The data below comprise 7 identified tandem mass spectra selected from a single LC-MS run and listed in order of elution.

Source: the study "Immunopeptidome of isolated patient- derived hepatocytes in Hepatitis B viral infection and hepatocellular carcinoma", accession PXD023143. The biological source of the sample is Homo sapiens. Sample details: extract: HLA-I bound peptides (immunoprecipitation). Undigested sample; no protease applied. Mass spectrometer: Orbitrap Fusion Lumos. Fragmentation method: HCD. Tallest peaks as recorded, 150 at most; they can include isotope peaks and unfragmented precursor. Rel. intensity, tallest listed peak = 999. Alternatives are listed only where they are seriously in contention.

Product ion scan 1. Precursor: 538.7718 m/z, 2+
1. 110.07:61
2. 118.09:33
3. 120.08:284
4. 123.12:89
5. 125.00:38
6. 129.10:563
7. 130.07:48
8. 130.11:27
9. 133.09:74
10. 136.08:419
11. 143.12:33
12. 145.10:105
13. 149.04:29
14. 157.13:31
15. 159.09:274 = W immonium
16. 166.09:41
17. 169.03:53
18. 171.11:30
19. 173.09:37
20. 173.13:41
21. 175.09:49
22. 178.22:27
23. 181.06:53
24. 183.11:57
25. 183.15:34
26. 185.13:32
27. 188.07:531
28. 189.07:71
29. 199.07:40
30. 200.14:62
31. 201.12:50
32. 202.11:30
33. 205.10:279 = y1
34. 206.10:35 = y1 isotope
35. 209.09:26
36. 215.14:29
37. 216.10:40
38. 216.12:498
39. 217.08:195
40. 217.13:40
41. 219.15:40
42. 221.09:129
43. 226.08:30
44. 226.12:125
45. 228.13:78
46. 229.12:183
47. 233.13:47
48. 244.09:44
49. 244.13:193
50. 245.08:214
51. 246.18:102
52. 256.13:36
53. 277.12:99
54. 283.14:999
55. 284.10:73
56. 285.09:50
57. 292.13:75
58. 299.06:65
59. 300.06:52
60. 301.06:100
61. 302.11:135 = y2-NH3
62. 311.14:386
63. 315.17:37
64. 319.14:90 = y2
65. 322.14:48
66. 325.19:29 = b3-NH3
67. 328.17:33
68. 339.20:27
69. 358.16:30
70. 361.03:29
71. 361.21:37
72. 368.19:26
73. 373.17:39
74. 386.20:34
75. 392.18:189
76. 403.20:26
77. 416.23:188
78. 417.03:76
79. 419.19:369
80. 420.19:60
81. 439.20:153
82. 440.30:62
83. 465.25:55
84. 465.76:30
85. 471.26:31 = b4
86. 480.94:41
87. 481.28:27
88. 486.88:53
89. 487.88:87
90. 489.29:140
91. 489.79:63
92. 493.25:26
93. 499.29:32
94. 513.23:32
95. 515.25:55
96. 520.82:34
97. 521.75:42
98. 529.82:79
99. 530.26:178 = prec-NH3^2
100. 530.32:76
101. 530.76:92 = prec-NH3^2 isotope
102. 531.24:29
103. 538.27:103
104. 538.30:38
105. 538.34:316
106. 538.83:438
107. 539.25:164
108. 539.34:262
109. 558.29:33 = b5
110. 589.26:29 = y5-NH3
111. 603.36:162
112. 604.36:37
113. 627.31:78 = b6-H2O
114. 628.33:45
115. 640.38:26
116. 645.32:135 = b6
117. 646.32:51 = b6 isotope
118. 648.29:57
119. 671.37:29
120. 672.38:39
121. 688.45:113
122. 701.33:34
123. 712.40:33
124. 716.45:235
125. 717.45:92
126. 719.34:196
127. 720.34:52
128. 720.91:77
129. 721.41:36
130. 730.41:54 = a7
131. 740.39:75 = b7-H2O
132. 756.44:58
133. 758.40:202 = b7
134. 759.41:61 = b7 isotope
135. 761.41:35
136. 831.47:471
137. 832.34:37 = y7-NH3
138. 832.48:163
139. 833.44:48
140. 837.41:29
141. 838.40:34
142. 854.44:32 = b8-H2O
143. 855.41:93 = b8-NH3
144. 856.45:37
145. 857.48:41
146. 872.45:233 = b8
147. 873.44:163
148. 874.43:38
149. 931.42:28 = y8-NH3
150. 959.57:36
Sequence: KVNESSLNW (very strong, 99%)

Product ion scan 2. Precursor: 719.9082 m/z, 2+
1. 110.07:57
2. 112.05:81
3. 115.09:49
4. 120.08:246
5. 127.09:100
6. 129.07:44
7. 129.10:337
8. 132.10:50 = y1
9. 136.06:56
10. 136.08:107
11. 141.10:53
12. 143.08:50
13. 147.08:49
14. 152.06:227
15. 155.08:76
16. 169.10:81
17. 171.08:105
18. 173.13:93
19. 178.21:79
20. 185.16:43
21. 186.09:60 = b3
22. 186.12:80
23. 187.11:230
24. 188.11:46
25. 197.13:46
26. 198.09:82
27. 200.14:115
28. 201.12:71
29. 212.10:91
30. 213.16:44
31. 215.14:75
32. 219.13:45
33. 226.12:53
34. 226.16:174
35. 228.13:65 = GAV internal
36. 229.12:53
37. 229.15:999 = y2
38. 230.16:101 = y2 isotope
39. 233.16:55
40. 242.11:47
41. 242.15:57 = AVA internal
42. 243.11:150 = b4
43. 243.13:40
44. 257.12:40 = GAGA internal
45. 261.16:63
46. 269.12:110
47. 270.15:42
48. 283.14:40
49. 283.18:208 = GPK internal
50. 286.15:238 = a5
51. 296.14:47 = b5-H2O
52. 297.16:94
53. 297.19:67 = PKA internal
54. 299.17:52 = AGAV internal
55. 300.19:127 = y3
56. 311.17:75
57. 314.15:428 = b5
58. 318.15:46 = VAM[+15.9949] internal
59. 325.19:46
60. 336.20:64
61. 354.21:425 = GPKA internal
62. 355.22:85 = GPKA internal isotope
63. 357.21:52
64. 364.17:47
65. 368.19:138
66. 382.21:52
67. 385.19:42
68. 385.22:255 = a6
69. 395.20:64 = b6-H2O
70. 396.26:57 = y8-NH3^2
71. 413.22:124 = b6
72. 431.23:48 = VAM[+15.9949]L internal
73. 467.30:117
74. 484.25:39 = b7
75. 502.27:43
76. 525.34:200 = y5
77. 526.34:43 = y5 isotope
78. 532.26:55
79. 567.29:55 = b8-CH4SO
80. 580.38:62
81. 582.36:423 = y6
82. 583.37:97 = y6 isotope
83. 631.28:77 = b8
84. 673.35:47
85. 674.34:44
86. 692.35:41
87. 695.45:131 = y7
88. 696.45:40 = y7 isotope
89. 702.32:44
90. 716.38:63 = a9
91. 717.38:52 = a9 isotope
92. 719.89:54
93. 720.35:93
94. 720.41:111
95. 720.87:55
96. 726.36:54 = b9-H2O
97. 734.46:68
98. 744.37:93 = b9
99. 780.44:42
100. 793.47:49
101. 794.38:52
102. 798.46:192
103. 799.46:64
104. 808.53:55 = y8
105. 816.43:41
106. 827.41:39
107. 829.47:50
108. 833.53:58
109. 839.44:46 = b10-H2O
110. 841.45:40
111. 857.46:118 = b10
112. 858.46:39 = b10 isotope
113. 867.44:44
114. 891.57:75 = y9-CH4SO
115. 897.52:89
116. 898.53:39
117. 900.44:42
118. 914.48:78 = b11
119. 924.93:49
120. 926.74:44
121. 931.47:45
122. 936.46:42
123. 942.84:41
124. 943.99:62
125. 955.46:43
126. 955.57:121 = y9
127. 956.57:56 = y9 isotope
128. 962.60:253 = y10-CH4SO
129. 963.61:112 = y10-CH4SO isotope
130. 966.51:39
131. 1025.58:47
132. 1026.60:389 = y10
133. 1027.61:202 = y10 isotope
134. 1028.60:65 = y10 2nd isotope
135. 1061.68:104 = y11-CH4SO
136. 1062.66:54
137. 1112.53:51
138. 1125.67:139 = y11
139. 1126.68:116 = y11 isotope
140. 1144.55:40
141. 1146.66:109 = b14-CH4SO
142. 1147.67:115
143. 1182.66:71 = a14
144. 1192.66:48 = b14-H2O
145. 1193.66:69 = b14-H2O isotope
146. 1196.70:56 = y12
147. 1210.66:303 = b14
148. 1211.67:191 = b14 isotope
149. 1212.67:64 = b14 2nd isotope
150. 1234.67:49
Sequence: GGAGAVAM[+15.9949]LIGPKAPL (very strong, 99%)

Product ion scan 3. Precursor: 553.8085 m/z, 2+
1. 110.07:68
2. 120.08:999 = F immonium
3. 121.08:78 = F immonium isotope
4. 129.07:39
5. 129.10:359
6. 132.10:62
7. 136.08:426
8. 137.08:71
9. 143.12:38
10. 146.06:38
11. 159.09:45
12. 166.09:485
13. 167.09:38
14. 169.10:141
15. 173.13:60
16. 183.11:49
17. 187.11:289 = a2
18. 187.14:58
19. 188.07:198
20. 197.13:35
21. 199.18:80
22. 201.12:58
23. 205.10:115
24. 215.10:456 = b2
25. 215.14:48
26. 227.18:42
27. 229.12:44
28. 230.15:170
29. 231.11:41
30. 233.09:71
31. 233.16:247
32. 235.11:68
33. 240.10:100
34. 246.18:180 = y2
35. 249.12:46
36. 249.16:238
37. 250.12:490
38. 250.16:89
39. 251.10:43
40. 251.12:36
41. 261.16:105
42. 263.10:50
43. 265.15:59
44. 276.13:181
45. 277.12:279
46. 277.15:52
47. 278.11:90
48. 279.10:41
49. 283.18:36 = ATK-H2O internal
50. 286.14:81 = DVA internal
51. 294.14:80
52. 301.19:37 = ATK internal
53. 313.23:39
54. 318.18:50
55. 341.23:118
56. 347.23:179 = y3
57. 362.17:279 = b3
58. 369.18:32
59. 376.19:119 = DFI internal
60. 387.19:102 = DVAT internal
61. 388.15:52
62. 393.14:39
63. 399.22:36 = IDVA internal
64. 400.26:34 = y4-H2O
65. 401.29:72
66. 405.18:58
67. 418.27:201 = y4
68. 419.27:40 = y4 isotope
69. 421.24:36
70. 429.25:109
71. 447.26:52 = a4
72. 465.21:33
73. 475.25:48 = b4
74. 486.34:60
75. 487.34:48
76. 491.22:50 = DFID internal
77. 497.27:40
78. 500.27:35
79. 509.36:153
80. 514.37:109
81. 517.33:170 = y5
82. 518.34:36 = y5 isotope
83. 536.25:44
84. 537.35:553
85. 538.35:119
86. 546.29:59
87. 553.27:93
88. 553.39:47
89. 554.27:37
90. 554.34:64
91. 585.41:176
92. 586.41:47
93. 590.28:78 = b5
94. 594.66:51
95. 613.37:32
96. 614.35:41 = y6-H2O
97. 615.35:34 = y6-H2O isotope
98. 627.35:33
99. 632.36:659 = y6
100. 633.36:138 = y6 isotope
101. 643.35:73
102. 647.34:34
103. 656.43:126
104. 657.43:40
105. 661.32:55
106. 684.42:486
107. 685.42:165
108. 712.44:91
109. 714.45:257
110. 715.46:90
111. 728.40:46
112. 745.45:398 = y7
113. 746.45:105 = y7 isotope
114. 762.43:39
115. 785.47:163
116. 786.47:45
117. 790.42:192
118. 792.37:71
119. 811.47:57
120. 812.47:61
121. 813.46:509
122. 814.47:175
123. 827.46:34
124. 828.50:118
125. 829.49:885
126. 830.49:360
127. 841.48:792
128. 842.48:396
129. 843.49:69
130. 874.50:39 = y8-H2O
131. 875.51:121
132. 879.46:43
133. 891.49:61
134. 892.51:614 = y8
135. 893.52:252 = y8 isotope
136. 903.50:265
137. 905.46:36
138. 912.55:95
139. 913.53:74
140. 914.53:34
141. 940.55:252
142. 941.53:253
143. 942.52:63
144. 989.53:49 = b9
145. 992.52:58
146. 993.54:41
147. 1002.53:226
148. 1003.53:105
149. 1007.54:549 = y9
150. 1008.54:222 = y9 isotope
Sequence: VDFIDVATKV (very strong, 99%)
Further peaks fit a co-eluting peptide: NYDEALRLL, charge 2, m/z 553.80; its peaks: y1 132.10, b2 278.11, b3 393.14, y3 401.29, y4 514.37, y5 585.41, y6 714.45

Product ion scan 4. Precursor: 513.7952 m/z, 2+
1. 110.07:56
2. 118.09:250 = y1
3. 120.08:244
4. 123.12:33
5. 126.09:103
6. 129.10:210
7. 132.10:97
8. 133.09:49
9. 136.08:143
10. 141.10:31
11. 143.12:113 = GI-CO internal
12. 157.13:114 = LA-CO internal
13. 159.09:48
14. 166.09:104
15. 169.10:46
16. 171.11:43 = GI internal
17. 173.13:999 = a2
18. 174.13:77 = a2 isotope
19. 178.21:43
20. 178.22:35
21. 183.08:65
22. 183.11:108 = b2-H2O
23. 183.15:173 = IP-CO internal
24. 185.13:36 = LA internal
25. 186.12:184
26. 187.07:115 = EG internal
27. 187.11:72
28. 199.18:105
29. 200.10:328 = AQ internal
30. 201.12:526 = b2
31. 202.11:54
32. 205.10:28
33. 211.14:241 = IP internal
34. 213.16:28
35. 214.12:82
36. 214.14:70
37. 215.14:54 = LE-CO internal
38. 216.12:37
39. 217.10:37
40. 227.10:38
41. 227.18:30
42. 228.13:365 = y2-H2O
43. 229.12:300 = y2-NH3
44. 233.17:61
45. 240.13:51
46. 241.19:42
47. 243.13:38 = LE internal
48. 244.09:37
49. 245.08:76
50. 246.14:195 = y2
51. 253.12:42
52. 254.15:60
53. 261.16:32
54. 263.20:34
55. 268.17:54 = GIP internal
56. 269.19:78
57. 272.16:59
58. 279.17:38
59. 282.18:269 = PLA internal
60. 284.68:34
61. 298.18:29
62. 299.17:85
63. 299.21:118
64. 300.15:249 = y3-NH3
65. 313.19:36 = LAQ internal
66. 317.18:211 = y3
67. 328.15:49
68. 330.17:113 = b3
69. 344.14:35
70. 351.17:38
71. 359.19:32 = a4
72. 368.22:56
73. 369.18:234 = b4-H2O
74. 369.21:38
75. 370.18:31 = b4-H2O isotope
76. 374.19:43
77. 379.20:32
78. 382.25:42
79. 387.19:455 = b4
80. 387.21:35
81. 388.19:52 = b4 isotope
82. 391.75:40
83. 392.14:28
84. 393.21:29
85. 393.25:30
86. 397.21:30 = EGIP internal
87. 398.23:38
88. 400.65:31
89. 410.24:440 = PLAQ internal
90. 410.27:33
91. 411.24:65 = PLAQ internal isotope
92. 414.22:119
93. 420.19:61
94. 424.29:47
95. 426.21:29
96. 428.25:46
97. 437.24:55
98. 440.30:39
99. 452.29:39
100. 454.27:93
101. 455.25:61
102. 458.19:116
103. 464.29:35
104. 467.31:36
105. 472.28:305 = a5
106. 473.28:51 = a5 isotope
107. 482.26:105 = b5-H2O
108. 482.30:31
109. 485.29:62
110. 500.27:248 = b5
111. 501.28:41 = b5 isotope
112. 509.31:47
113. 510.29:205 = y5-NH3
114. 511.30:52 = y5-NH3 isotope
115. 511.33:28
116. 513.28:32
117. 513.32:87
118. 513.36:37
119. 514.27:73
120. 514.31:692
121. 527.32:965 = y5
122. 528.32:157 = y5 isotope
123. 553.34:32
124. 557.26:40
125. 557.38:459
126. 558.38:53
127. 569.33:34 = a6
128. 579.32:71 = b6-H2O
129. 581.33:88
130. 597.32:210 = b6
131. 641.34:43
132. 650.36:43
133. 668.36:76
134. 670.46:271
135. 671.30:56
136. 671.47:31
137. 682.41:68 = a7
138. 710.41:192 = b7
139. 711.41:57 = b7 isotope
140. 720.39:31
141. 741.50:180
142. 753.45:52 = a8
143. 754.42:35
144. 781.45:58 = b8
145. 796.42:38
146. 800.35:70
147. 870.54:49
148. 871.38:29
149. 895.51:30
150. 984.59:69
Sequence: SLEGIPLAQV (very strong, 99%)

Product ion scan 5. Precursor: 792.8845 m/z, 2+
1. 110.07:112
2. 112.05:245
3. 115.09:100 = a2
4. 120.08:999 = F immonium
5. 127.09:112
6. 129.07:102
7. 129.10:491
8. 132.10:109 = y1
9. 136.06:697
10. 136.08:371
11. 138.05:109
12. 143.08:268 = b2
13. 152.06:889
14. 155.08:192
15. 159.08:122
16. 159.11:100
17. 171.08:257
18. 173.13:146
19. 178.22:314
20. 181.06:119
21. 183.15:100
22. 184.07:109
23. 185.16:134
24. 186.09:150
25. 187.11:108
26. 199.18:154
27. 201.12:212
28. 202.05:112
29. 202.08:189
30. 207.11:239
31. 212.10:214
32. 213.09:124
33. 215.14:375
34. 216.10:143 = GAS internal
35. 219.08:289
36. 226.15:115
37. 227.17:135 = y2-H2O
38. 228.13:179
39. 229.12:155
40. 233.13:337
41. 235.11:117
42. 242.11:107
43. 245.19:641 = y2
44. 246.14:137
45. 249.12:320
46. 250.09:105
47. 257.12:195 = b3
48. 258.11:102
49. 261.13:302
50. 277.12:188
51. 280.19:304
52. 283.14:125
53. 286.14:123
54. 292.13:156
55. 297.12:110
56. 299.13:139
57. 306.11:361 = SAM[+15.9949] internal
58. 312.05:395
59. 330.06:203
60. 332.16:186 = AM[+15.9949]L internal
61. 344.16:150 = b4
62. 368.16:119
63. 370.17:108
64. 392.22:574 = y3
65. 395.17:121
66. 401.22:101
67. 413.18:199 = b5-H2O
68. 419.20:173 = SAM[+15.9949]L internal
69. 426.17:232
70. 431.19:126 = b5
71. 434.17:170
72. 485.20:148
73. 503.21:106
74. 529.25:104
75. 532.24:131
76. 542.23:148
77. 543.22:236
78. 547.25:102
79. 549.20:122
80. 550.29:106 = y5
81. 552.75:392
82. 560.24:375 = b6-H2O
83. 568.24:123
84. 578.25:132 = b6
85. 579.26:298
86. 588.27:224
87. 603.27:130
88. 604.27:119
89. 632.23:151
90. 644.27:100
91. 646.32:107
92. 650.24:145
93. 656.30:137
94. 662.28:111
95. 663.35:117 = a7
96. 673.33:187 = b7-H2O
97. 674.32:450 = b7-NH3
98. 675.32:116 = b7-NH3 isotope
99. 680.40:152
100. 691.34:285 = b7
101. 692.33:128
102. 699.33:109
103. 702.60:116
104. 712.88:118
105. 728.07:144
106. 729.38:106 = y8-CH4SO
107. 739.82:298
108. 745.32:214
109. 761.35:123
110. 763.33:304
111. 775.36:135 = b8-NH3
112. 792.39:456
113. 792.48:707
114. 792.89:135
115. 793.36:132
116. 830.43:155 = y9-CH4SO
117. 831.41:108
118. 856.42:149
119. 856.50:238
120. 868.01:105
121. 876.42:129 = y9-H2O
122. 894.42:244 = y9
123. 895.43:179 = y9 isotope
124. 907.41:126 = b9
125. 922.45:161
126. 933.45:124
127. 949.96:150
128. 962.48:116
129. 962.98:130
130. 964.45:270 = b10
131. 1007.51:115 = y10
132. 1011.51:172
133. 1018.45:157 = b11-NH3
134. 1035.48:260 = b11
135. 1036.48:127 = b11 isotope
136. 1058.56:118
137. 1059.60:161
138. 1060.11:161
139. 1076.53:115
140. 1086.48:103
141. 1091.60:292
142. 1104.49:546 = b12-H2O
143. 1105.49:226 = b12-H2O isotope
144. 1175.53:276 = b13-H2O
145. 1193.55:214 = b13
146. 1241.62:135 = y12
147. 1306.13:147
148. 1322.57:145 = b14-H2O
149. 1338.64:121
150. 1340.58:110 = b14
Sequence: AANSSFLTDGASAM[+15.9949]LI (very strong, 99%)

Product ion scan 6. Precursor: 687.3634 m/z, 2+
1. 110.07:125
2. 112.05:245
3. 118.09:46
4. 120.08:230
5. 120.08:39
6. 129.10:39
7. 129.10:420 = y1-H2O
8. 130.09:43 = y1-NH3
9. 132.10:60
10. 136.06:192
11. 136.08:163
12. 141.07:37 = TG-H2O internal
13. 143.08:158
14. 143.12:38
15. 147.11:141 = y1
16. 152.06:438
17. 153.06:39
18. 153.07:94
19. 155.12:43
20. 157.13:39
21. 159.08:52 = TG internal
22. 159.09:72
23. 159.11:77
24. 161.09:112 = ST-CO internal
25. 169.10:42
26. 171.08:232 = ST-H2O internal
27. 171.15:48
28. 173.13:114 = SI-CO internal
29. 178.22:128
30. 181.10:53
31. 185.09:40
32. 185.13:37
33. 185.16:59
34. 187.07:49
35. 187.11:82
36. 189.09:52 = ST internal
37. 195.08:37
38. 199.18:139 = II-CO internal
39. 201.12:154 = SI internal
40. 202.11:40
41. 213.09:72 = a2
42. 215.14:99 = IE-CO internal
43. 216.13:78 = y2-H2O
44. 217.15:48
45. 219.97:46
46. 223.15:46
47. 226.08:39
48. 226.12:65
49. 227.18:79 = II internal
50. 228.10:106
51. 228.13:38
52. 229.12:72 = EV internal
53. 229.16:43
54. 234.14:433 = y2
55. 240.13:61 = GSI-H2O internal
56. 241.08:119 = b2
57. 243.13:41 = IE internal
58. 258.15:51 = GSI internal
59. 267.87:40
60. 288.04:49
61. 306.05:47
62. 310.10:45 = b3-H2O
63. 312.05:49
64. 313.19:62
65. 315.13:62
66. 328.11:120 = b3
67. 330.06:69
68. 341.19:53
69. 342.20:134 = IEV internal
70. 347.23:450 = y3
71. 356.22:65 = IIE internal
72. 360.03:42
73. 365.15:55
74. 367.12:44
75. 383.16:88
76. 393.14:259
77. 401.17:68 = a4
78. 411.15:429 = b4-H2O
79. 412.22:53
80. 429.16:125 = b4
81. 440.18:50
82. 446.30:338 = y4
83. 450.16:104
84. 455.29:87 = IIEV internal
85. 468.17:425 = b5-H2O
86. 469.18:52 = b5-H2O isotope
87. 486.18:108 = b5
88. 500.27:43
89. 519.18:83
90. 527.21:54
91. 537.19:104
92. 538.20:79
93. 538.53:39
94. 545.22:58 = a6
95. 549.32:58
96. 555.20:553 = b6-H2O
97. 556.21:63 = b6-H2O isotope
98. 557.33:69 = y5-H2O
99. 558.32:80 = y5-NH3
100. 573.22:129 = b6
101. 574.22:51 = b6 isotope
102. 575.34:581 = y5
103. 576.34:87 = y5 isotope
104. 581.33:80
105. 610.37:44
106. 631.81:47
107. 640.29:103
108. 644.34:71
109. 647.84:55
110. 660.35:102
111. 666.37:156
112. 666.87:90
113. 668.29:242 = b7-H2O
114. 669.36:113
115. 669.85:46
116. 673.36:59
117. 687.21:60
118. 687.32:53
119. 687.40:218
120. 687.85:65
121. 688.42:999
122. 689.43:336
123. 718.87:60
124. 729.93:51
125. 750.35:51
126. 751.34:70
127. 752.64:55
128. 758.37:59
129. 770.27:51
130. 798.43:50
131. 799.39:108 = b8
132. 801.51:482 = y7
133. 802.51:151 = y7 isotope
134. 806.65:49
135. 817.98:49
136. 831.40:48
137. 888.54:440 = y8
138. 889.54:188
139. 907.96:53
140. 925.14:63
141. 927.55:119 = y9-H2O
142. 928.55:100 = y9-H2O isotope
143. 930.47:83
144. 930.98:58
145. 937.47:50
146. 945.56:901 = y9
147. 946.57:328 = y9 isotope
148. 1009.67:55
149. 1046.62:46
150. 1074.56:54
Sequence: [-17.0265]-QESTGSIIEVLSK (very strong, 99%)

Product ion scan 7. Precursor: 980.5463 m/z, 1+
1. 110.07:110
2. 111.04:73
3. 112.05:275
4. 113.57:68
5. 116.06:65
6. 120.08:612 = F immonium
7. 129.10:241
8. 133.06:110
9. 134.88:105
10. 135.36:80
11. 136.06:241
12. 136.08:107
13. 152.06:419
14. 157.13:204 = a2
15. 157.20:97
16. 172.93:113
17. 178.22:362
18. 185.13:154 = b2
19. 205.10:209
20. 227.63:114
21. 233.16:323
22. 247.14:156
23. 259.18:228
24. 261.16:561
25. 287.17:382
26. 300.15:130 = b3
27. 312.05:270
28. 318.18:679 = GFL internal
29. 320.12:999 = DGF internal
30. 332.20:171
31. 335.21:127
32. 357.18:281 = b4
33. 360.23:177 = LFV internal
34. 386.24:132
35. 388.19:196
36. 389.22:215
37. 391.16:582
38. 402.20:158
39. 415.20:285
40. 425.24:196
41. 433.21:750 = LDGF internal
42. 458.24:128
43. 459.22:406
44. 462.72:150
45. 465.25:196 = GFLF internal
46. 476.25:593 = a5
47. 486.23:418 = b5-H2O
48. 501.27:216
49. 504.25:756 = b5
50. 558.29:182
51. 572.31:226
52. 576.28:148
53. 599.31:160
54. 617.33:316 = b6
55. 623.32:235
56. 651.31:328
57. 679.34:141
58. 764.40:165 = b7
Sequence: ALDGFLFVV (very strong, 99%)